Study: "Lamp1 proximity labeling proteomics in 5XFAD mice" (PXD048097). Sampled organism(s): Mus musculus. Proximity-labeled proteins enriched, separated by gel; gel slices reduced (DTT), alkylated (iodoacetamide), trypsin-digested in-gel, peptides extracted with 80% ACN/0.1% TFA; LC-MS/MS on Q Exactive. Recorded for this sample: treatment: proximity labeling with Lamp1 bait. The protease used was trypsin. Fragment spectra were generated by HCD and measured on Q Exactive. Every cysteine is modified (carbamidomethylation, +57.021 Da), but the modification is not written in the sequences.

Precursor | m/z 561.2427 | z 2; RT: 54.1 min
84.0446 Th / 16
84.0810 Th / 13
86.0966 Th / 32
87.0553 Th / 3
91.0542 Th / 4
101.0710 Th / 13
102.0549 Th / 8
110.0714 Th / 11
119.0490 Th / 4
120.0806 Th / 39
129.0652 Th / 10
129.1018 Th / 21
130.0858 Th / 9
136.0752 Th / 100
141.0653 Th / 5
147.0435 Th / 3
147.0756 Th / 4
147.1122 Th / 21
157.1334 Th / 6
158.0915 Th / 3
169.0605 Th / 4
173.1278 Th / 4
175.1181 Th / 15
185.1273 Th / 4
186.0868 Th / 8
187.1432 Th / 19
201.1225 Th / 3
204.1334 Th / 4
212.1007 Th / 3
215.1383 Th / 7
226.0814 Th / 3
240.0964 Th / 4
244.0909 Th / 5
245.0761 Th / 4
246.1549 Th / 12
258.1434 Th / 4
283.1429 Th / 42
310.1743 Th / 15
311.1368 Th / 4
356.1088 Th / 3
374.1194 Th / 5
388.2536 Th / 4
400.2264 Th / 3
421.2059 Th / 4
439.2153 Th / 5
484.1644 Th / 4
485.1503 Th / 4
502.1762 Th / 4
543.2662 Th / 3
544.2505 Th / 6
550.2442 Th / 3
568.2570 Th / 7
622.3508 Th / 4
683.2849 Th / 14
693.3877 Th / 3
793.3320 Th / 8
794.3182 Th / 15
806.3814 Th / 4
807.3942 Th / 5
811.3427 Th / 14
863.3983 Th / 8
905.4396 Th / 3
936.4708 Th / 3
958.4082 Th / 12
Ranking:
#1 YFQDEEYK (prob. 0.99)
Modified residues: none; Monoisotopic mass: 1120.4713 Da; Mass error: -0.4 ppm; Matched intensity: 64%; Backbone bonds with an ion: 7 of 7; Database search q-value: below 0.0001; From protein: Synaptic vesicle glycoprotein 2B (Sv2b, Q8BG39); Location: 417-424; Protein's organism: Mus musculus; Precursor neutral mass: 1120.471 Da
Explained peaks:
84.0446: immonium E-H2O
84.0810: immonium K-NH3
101.0710: immonium Q
102.0549: immonium E
120.0806: immonium F
129.1018: y1-H2O
130.0858: y1-NH3
136.0752: immonium Y
147.1122: y1
244.0909: int(QD)
245.0761: int(DE)
283.1429: a2
310.1743: y2
311.1368: b2
356.1088: int(DEE-H2O)
374.1194: int(DEE)
421.2059: y3-H2O
439.2153: y3
502.1762: int(QDEE)
550.2442: y4-H2O
568.2570: y4
683.2849: y5
793.3320: y6-H2O
794.3182: y6-NH3
811.3427: y6
958.4082: y7